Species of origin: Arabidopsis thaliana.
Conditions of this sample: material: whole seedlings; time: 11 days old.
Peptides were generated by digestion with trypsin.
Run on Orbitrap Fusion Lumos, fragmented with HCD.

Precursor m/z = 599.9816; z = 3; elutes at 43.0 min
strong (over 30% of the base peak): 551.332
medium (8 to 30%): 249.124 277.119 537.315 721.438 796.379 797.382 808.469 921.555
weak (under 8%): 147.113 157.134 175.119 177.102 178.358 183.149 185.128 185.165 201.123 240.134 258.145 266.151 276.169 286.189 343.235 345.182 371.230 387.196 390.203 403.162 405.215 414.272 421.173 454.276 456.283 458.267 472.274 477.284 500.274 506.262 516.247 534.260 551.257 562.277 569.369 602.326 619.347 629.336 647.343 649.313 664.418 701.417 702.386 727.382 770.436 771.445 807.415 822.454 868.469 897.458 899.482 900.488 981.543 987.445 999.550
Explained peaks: 157.13: a2, 175.12: y1, 185.13: b2, 456.28: b5, 562.28: y9-H2O++, 807.42: y14++, 868.47: y7, 981.54: y8
Matches:
- AIGTLNSC[Carbamidomethyl]LSNELHLR, 0.45
- other, 0.55